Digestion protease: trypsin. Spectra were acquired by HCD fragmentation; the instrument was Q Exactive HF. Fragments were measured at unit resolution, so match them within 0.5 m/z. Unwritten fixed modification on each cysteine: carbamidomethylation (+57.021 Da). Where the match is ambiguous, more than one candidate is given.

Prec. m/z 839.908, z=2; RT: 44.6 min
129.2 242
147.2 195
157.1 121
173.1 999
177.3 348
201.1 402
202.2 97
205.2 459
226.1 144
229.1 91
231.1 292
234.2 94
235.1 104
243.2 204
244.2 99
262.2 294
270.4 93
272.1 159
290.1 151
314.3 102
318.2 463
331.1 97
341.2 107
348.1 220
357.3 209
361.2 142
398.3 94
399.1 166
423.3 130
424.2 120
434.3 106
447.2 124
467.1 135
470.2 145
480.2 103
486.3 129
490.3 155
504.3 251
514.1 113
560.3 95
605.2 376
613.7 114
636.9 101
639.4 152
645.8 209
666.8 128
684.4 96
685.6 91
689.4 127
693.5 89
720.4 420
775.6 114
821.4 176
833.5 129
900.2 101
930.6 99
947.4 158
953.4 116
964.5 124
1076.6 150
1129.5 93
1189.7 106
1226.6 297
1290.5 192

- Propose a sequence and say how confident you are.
  TVSSDLENIDTGVNSK
ID confidence: confident, 99%

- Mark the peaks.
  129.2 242 y1-H2O
147.2 195 y1
157.1 121 n/a
173.1 999 a2
177.3 348 n/a
201.1 402 b2
202.2 97 n/a
205.2 459 n/a
226.1 144 n/a
229.1 91 n/a
231.1 292 n/a
234.2 94 y2
235.1 104 n/a
243.2 204 n/a
244.2 99 n/a
262.2 294 n/a
270.4 93 n/a
272.1 159 n/a
290.1 151 n/a
314.3 102 n/a
318.2 463 n/a
331.1 97 y3-NH3
341.2 107 n/a
348.1 220 y3
357.3 209 b4-H2O
361.2 142 n/a
398.3 94 n/a
399.1 166 n/a
423.3 130 n/a
424.2 120 n/a
434.3 106 n/a
447.2 124 y4
467.1 135 n/a
470.2 145 n/a
480.2 103 n/a
486.3 129 y5-H2O
490.3 155 b5
504.3 251 y5
514.1 113 n/a
560.3 95 n/a
605.2 376 y6
613.7 114 n/a
636.9 101 n/a
639.4 152 n/a
645.8 209 n/a
666.8 128 n/a
684.4 96 n/a
685.6 91 n/a
689.4 127 n/a
693.5 89 n/a
720.4 420 y7
775.6 114 n/a
821.4 176 n/a
833.5 129 y8
900.2 101 n/a
930.6 99 n/a
947.4 158 y9
953.4 116 n/a
964.5 124 n/a
1076.6 150 y10
1129.5 93 n/a
1189.7 106 y11
1226.6 297 n/a
1290.5 192 n/a

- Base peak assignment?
  Ion a2 is the peak at m/z 173.1: the first 2 residues (TV), charge 1+, minus CO.

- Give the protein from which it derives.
  G2/mitotic-specific cyclin-B2 (CCNB2, O95067), residues 8 to 23.

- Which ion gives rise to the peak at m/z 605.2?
  The ion at m/z 605.2 is y6, corresponding to the last 6 residues (TGVNSK), charge 1+.